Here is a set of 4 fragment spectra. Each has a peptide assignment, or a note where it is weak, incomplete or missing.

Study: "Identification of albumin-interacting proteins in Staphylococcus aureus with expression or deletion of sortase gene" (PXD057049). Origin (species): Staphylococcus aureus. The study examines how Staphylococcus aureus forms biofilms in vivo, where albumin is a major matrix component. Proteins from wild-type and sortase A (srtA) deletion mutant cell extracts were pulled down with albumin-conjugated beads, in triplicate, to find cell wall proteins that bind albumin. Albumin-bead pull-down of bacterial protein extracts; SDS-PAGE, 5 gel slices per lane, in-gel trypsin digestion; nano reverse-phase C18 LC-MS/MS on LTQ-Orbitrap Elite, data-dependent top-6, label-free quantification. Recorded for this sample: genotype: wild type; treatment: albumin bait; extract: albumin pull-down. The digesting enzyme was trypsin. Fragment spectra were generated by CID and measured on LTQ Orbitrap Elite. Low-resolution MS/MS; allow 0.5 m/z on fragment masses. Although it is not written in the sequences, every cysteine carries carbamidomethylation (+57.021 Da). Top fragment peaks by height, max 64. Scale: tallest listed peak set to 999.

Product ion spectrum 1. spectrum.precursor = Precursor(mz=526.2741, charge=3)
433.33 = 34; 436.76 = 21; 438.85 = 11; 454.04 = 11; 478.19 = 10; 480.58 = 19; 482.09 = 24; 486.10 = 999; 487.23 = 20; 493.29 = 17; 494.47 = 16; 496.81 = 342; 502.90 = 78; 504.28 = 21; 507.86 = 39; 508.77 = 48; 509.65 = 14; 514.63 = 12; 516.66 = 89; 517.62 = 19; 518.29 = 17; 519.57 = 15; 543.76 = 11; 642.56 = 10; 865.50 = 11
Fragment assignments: none
Leading candidate: unassigned

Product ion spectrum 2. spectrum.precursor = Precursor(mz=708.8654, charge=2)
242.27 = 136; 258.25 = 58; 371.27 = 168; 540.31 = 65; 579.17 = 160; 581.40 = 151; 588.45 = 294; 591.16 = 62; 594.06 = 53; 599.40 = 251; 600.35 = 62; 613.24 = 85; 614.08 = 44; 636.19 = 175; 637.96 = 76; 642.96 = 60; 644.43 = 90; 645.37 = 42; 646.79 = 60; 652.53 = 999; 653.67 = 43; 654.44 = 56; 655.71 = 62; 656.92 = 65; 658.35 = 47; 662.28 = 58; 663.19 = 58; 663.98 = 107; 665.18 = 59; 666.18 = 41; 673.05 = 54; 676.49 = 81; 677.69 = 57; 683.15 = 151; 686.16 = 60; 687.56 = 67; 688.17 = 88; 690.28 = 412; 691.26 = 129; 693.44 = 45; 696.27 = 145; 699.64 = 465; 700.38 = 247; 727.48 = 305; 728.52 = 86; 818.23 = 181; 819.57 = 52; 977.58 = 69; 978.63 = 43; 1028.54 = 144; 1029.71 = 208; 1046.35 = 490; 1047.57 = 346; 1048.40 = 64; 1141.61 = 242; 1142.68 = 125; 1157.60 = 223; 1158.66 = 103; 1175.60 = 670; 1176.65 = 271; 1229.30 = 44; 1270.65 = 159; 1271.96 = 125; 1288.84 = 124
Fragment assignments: none
Leading candidate: not identified

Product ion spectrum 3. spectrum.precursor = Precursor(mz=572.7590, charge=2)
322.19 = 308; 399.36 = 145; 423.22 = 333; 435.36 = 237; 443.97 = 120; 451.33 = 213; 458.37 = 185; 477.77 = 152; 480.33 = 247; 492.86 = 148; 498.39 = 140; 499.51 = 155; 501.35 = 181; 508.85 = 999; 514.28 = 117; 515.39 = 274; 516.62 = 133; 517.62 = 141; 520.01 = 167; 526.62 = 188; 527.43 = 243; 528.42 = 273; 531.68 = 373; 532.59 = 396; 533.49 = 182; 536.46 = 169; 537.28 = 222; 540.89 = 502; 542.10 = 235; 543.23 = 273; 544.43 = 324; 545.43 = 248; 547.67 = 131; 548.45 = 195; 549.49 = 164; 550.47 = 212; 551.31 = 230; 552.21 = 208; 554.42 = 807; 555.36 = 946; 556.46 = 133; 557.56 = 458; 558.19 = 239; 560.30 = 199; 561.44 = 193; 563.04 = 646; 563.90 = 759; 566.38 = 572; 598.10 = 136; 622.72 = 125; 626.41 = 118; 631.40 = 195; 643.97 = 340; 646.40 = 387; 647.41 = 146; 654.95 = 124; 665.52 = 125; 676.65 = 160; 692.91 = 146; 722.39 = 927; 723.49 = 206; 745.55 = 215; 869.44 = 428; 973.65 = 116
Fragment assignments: none
Leading candidate: unidentified

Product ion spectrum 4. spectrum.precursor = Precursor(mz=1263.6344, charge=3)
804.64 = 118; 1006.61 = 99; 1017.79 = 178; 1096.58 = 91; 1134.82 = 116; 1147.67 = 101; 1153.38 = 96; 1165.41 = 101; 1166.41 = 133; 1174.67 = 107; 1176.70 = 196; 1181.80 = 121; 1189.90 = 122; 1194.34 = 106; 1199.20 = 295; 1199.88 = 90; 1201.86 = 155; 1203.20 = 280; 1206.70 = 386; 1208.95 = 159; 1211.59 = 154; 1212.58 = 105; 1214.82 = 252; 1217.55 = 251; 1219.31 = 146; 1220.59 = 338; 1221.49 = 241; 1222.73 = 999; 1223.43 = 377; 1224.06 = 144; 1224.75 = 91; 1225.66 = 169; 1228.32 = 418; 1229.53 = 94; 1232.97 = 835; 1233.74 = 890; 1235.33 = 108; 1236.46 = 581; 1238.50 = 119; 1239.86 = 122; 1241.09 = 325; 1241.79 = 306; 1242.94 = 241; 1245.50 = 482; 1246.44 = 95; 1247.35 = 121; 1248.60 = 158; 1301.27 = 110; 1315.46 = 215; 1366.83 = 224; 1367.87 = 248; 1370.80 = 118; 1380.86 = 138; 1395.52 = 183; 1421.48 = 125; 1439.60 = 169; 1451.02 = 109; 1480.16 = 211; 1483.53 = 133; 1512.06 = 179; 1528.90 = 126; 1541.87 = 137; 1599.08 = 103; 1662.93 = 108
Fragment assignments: none
Leading candidate: no reliable match